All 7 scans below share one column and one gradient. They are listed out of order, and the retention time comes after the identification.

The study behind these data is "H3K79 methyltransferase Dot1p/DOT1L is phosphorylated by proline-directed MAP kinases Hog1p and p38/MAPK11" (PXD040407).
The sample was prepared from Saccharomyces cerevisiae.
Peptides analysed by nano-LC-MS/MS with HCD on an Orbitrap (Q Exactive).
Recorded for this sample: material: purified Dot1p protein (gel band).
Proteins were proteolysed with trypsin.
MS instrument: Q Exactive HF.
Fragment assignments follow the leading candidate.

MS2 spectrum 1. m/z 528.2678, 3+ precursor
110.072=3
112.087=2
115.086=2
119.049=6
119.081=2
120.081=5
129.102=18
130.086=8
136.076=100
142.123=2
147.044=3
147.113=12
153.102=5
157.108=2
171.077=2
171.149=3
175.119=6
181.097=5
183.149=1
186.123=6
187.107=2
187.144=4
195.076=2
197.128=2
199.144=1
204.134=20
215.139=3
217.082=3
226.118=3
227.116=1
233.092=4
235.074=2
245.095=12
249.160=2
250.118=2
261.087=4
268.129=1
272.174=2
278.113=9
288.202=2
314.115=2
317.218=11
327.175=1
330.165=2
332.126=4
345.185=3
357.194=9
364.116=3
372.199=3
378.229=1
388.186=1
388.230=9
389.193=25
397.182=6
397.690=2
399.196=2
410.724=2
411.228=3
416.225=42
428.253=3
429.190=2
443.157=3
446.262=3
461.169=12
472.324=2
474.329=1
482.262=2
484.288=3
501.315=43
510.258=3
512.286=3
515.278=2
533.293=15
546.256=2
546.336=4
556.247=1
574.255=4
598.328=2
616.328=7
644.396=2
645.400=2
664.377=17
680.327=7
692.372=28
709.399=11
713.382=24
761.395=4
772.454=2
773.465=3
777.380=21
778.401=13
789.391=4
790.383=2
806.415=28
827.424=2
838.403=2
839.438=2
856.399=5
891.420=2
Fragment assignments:
112.087 → imm. R-NH3
129.102 → y1-H2O
130.086 → y1-NH3
136.076 → imm. Y
147.113 → y1
186.123 → y2-H2O
187.107 → y2-NH3
204.134 → y2
217.082 → internal SE
227.116 → b2-NH3
235.074 → internal M[Oxidation]S
245.095 → internal PM[Oxidation]
250.118 → internal YN-CO
278.113 → internal YN
314.115 → internal PM[Oxidation]S-H2O
317.218 → y3
327.175 → b3-H2O
330.165 → internal SEI
332.126 → internal PM[Oxidation]S
345.185 → b3
357.194 → y7-CH4SO²⁺
364.116 → internal M[Oxidation]SE
388.230 → a4
389.193 → y7²⁺
399.196 → b4-NH3
416.225 → b4
428.253 → y4-H2O
446.262 → y4
461.169 → internal PM[Oxidation]SE
512.286 → b5-NH3
515.278 → y5-H2O
533.293 → y5
574.255 → internal PM[Oxidation]SEI
616.328 → y6-CH4SO
664.377 → a6
680.327 → y6
692.372 → b6
713.382 → y7-CH4SO
777.380 → y7
789.391 → b7-NH3
806.415 → b7
827.424 → y8-CH4SO
891.420 → y8
Peptide call: RSTAIYNPM[Oxidation]SEIGK
Conf.: confident, 99%
Could also be: n/a
Recorded at 25.6 min

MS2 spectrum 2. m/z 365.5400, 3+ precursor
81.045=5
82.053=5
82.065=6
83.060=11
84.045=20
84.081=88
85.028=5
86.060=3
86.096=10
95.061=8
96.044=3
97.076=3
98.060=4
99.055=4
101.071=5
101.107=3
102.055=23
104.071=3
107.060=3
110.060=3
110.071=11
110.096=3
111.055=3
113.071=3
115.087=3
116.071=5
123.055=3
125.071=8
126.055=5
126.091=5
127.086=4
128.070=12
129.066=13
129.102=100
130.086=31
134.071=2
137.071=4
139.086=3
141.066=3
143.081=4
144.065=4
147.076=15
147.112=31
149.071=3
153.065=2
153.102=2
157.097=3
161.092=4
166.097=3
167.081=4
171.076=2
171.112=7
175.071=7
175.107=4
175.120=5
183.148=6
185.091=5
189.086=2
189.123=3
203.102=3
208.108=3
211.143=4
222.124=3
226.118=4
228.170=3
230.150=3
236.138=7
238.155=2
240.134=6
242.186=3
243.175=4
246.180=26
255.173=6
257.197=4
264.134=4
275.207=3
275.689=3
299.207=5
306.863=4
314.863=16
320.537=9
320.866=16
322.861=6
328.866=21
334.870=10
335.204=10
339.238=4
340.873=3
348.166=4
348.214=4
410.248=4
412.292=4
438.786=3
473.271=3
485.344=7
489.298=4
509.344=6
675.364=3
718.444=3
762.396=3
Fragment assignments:
84.081 → imm. K-NH3
101.107 → imm. K
129.102 → y1-H2O
130.086 → y1-NH3
147.076 → a2
147.112 → y1
175.071 → b2
228.170 → y2-H2O
246.180 → y2
410.248 → y7²⁺
489.298 → y4
718.444 → y6
Peptide call: SSTTTKKDVK
Conf.: confident, 99%
Could also be: n/a
Recorded at 14.5 min

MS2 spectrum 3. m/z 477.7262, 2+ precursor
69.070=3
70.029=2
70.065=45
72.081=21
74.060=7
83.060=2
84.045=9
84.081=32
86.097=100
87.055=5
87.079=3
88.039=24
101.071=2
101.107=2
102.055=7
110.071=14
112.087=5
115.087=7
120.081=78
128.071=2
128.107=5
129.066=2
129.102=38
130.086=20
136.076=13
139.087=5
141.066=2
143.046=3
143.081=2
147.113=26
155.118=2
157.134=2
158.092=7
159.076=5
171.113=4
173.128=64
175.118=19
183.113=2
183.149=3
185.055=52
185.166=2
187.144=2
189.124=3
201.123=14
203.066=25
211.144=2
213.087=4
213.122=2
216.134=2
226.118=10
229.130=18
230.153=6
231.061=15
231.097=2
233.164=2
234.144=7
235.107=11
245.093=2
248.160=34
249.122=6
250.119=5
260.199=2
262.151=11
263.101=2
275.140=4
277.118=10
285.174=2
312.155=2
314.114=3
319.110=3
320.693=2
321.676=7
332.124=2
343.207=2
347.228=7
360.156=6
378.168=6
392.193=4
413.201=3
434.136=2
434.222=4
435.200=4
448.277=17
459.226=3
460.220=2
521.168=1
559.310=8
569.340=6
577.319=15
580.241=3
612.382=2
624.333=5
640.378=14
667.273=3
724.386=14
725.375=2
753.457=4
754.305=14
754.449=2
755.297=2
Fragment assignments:
72.081 → imm. V
74.060 → imm. T
84.045 → imm. E-H2O
84.081 → imm. K-NH3
88.039 → a1
101.107 → imm. K
102.055 → imm. E
120.081 → imm. F
129.102 → y1-H2O
130.086 → y1-NH3
147.113 → y1
203.066 → a2
231.061 → b2
248.160 → y2
347.228 → y3
360.156 → internal FET-H2O
378.168 → internal FET
448.277 → y4
559.310 → y5-H2O
577.319 → y5
724.386 → y6
Peptide call: DDFETVTK
Conf.: confident, 99%
Could also be: n/a
Recorded at 24.9 min

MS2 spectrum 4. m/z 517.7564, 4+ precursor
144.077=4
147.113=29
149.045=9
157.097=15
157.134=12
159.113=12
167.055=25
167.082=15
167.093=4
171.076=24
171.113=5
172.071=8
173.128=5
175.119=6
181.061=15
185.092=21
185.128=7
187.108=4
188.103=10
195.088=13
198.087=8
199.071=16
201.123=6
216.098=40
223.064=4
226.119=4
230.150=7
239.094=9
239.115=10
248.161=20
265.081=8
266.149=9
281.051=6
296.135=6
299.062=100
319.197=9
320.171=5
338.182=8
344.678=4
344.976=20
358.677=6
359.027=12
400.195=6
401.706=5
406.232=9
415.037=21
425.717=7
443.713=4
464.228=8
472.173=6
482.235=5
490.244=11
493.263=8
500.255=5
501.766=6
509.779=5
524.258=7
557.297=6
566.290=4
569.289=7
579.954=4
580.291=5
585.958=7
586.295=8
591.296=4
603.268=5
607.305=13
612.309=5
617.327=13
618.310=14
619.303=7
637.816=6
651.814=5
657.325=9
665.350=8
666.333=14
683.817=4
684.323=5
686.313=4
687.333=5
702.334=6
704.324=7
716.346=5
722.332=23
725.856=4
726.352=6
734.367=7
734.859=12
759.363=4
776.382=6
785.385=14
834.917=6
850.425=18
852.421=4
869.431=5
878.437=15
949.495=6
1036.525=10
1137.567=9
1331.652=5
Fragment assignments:
147.113 → y1
188.103 → a2
198.087 → b2-H2O
199.071 → b2-NH3
216.098 → b2
230.150 → y2-H2O
248.161 → y2
296.135 → internal THG
319.197 → y3
320.171 → internal VTH-H2O
338.182 → internal VTH
406.232 → y4
425.717 → y8²⁺
490.244 → y14³⁺
493.263 → y5
569.289 → y11²⁺
585.958 → y17³⁺
586.295 → y17³⁺ M+1
607.305 → y6
618.310 → y18³⁺
637.816 → y12²⁺
657.325 → y13-H2O²⁺
666.333 → y13²⁺
704.324 → y7-H2O
722.332 → y7
725.856 → y14-H2O²⁺
726.352 → y14-NH3²⁺
734.859 → y14²⁺
785.385 → y15²⁺
834.917 → y16²⁺
850.425 → y8
869.431 → y17-H2O²⁺
878.437 → y17²⁺
949.495 → y9
1036.525 → y10
1137.567 → y11
1331.652 → y13
Peptide call: TNPSVTHGHTSVKDNSSATK
Conf.: confident, 99%
Could also be: n/a
Recorded at 18.0 min

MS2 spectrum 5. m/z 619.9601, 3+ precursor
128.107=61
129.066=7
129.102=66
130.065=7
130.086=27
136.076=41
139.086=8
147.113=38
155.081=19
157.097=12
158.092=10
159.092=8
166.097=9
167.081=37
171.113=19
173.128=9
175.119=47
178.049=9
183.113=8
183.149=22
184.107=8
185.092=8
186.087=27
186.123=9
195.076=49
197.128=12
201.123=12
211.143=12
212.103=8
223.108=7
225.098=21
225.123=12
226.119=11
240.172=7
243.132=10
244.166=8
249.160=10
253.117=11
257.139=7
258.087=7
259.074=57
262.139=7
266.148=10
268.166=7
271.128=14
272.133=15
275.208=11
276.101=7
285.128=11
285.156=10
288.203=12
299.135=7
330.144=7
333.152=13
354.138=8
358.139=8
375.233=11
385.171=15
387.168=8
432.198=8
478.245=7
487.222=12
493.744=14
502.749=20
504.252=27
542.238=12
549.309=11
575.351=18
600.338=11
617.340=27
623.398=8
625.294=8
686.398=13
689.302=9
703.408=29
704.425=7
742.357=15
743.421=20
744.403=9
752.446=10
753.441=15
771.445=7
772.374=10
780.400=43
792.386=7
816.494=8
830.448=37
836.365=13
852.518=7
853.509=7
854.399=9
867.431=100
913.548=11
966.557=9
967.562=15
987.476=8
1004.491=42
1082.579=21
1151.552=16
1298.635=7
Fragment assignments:
136.076 → imm. Y
158.092 → y1-NH3
175.119 → y1
212.103 → b2-CH4SO
259.074 → b2-NH3
272.133 → y2-NH3
276.101 → b2
285.156 → internal VGQ
358.139 → b3-NH3
487.222 → y4-NH3
493.744 → y8-H2O²⁺
502.749 → y8²⁺
504.252 → y4
542.238 → b5-H2O
617.340 → y5
689.302 → b6-H2O
742.357 → y12²⁺
780.400 → y6
867.431 → y7
1004.491 → y8
1151.552 → y9
1298.635 → y10
Peptide call: QM[Oxidation]VGQFFHSYINTNR
Conf.: confident, 99%
Could also be: n/a
Recorded at 31.6 min

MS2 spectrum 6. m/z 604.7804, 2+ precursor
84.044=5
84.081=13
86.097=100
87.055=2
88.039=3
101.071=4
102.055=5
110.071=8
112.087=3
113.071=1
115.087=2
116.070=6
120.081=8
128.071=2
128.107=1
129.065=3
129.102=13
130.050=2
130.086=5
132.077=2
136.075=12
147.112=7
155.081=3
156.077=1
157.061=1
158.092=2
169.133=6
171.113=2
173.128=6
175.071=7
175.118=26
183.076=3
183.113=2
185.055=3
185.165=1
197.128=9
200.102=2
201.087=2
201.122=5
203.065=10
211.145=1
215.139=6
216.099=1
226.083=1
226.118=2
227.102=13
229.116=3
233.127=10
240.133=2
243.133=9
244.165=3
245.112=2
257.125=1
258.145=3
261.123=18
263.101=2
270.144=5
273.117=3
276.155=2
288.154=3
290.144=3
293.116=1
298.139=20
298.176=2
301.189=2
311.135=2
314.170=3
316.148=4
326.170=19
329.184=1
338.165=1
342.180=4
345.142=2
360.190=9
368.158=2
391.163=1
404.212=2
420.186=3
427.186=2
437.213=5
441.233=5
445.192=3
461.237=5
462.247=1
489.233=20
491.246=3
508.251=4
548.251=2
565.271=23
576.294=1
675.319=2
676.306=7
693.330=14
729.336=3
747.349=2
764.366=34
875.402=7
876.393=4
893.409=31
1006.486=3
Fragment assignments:
84.044 → imm. E-H2O
86.097 → imm. L/I
88.039 → a1
101.071 → imm. Q
102.055 → imm. E
112.087 → imm. R-NH3
120.081 → imm. F
129.065 → internal GA
158.092 → y1-NH3
173.128 → internal SI-CO
175.071 → a2
175.118 → y1
183.076 → internal EA-H2O
183.113 → internal SI-H2O
185.055 → b2-H2O
200.102 → internal AQ
201.087 → internal EA
201.122 → internal SI
203.065 → b2
215.139 → internal IE-CO
243.133 → internal IE
257.125 → internal AQG
263.101 → internal FD
273.117 → y2-NH3
288.154 → a3
290.144 → y2
298.139 → b3-H2O
314.170 → internal IEA
316.148 → b3
338.165 → y6-H2O²⁺
420.186 → y3-NH3
437.213 → y3
445.192 → b4
508.251 → y4
565.271 → y5
675.319 → y6-H2O
676.306 → y6-NH3
693.330 → y6
764.366 → y7
875.402 → y8-H2O
893.409 → y8
1006.486 → y9
Peptide call: DSIEAQGAFDR
Conf.: confident, 99%
Could also be: n/a
Recorded at 26.7 min

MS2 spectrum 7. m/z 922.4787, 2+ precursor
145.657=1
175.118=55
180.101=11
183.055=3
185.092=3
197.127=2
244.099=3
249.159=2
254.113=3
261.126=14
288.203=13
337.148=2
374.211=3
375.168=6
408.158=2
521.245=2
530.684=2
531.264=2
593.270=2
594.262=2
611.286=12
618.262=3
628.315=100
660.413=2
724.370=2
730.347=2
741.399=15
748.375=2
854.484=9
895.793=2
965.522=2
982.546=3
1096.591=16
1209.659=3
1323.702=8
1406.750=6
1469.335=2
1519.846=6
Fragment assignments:
175.118 → y1
197.127 → b2-CH4SO
261.126 → b2
374.211 → b3
375.168 → internal IM[Oxidation]N
521.245 → b4
531.264 → y4
611.286 → y5-NH3
618.262 → b5-NH3
628.315 → y5
724.370 → y6-NH3
741.399 → y6
748.375 → b6
854.484 → y7
965.522 → y8-NH3
982.546 → y8
1096.591 → y9
1209.659 → y10
1323.702 → y11
1406.750 → y12-CH4SO
Peptide call: IM[Oxidation]IM[Oxidation]NLNQIIPQNNR
Conf.: confident, 99%
Could also be: n/a
Recorded at 35.3 min